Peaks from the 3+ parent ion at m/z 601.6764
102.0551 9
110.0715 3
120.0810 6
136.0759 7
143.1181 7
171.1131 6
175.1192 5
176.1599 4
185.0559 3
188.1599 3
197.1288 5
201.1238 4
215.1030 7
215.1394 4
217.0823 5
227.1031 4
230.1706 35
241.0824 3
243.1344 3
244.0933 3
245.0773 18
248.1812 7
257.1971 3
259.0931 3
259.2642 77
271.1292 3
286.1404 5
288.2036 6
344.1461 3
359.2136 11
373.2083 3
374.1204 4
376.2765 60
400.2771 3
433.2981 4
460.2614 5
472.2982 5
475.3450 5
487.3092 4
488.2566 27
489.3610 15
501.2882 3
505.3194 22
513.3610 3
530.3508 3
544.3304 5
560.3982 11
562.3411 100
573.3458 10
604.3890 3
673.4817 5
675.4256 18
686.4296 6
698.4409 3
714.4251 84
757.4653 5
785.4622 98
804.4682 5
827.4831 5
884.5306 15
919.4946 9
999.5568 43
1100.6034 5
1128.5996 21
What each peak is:
imm. E 102.0551
internal-AV-CO 143.1181
internal-AV 171.1131
internal-VD 215.1030
internal-EL-CO 215.1394
internal-DE-CO 217.0823
whole tag 230.1706
internal-EL 243.1344
internal-DE 245.0773
internal-AVD 286.1404
internal-VDE 344.1461
b(1) 359.2136
y(1) 376.2765
a(2) 460.2614
y(2)-H2O 487.3092
b(2) 488.2566
y(2) 505.3194
y(3)-H2O 544.3304
y(3) 562.3411
a(3) 573.3458
y(4) 675.4256
a(4) 686.4296
b(4) 714.4251
a(5) 757.4653
b(5) 785.4622
y(5) 804.4682
b(6) 884.5306
y(6) 919.4946
b(7) 999.5568
a(8) 1100.6034
b(8) 1128.5996
Suggested sequence: (tmt)-EELLAVDEIGEK(tmt)
Confidence in the match: 0.99
Modified residues: a TMT 6/10/11-plex tag on the N-terminus and a TMT 6/10/11-plex tag on K12
Chemical formula: C74[13C]8H137N15[15N]2O27
Monoisotopic mass: 1802.0079 Da
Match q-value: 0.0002
Source protein: DNA ligase (ligA, O31498)
Residues: 539-550
Precursor neutral mass: 1802.007 Da
Residues whose order the peaks leave open: none

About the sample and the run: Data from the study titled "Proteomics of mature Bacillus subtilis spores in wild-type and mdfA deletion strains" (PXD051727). This sample is of Bacillus subtilis PY79 origin. Experimental condition: strain: PY79; material: mature spores; extract: high pH reversed-phase peptide fraction; fraction: 1. Protein digestion was performed with trypsin. Mass spectrometer: Orbitrap Fusion.